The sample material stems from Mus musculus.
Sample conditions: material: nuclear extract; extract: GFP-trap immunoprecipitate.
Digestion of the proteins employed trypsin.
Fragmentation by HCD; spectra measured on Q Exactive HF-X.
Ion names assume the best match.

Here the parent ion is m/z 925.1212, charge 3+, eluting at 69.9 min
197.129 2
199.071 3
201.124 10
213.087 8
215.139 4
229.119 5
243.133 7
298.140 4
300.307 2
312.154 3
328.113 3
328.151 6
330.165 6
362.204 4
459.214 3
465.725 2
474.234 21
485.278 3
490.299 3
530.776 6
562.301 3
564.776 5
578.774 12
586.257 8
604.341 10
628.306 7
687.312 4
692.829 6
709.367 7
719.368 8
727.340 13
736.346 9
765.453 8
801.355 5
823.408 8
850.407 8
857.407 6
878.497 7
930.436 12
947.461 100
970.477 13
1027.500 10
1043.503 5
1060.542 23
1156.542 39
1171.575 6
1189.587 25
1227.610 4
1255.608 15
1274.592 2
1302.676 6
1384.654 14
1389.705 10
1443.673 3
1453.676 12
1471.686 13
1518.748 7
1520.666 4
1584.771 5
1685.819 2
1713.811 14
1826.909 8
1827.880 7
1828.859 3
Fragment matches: 362.204 (y3), 490.299 (y4), 604.341 (y5), 719.368 (y6), 850.407 (y7), 947.461 (y8), 474.234 (y8 2+), 1060.542 (y9), 530.776 (y9 2+), 1189.587 (y10), 1302.676 (y11), 1389.705 (y12), 1518.748 (y13), 562.301 (b4), 709.367 (b5), 823.408 (b7), 970.477 (b8), 1027.500 (b9), 1156.542 (b10), 578.774 (b10 2+), 1255.608 (b11), 628.306 (b11 2+), 1384.654 (b12), 692.829 (b12 2+), 1471.686 (b13), 736.346 (b13 2+), 1584.771 (b14), 1713.811 (b15), 857.407 (b15 2+), 1826.909 (b16), 930.436 (y8-NH3), 465.725 (y8-NH3 2+), 1171.575 (y10-H2O), 1453.676 (b13-H2O), 727.340 (b13-H2O 2+), 1227.610 (a11), 1685.819 (a15), 201.124 (int. SI), 215.139 (int. IE-CO), 229.119 (int. EV), 243.133 (int. IE), 312.154 (int. ESI-H2O), 330.165 (int. ESI), 687.312 (int. PMDNKT)
Ranked matches:
* IREYFGGFGEVESIELPMDNKTNK: almost certain, 99%
Modified residues: none; Molecular formula: C123H189N31O40S; Calculated monoisotopic mass: 2772.3429 Da; Backbone bonds with an ion: 17 of 23; Protein's organism: Mus musculus; Neutral mass: 2772.342 Da